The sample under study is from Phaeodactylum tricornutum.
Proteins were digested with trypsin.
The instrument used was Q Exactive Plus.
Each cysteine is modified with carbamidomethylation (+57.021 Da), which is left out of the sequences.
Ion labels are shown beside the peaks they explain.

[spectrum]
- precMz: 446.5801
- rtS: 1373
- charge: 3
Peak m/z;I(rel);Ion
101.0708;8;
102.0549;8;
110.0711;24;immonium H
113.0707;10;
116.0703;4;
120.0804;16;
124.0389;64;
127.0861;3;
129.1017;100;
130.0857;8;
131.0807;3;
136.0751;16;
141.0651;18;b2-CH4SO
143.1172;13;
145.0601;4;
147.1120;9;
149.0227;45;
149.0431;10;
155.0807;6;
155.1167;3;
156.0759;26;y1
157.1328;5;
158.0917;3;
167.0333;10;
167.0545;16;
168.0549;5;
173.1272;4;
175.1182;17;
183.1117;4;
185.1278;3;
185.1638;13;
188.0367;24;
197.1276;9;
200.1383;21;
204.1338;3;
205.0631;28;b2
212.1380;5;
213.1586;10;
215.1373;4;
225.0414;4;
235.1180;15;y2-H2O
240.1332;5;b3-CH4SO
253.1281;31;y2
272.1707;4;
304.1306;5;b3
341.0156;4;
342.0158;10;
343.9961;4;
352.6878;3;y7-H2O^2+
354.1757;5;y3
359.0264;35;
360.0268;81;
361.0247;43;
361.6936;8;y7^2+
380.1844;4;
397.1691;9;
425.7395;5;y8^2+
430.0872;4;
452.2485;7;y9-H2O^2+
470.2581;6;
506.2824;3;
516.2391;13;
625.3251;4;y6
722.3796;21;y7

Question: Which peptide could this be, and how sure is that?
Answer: {"GM(ox)VLAKPGTITPH": "confident"}

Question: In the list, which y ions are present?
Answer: y1, y2, y3, y6, y7 and y8.